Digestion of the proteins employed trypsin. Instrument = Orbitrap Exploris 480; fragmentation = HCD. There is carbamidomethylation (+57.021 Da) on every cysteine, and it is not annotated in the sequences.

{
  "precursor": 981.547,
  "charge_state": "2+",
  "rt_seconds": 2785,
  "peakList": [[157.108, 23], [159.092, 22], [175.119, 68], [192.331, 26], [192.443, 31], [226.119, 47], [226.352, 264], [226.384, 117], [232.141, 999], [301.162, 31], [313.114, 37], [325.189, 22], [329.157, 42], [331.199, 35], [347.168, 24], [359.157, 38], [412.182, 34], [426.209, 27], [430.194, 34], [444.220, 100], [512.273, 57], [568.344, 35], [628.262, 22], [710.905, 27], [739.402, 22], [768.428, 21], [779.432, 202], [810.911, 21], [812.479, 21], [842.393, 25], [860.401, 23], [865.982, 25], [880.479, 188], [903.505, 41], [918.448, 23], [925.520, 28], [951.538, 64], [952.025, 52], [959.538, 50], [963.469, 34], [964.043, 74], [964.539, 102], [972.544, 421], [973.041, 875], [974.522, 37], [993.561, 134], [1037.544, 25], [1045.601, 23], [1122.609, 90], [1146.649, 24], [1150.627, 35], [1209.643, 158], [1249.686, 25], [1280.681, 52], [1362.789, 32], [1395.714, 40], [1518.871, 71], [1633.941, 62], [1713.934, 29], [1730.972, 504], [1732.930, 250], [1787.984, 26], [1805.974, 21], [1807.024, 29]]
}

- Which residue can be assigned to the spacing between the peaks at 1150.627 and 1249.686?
  It works out to 99.059, which fits valine (V) (residue mass 99.068).

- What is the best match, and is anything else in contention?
  * LSLNNGSITHLVIRPN[Deamidated]GR (firm, 99%)

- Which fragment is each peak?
  157.11,y1-H2O
175.12,y1
232.14,y2
329.16,y3-H2O
347.17,y3
426.21,y4-H2O
444.22,y4
710.91,y13 2+
812.48,y7
865.98,b16 2+
972.54,p-H2O 2+
973.04,p-NH3 2+
1037.54,b10
1045.60,y9-NH3
1146.65,y10-NH3
1150.63,b11
1249.69,b12
1362.79,b13
1518.87,b14
1713.93,b16-NH3
1730.97,b16
1787.98,b17

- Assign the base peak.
  Ion y2 is the peak at m/z 232.141: the last 2 residues (GR), charge 1+.